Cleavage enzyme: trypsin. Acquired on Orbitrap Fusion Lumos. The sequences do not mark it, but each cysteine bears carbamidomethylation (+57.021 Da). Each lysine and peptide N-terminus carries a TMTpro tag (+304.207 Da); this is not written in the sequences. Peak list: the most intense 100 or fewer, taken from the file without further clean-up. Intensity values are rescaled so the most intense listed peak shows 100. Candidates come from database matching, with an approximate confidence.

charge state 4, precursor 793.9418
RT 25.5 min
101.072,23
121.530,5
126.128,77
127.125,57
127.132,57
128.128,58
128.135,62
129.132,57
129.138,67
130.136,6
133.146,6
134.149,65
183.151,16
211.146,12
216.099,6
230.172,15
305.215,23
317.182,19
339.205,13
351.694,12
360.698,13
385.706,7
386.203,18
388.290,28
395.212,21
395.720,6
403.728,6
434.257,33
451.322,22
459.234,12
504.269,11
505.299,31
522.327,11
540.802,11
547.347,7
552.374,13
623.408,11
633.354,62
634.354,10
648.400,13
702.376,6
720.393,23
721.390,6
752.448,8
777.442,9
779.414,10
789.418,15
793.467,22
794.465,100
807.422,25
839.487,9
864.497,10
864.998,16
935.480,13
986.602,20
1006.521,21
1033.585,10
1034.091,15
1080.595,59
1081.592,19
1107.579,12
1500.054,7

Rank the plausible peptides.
{"EAQSSQATPLQTNKPGSSEATK": "99%"}

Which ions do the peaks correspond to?
451.322,y1
552.374,y2
623.408,y3
752.448,y4
839.487,y5
1080.595,y8
540.802,y8++
864.497,y11++
1033.585,y14++
434.257,b1
505.299,b2
633.354,b3
720.393,b4
807.422,b5
935.480,b6
1006.521,b7
1107.579,b8
702.376,b4-H2O
789.418,b5-H2O
183.151,internal PL-CO
211.146,internal PL
216.099,internal QS
339.205,internal PLQ
648.400,internal TNK
986.602,internal PLQTNK
101.072,immonium Q
305.215,whole tag
126.128,tag reporter
127.125,tag reporter
127.132,tag reporter
128.128,tag reporter
128.135,tag reporter
129.132,tag reporter
129.138,tag reporter
130.136,tag reporter
133.146,tag reporter
134.149,tag reporter
634.354,b3 isotope
721.390,b4 isotope
864.998,y11++ isotope
1034.091,y14++ isotope
1081.592,y8 isotope

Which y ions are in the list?
y1, y2, y3, y4, y5, y8, y11 and y14.

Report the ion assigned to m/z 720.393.
The ion at m/z 720.393 is b4, corresponding to the first 4 residues (EAQS), charge 1+.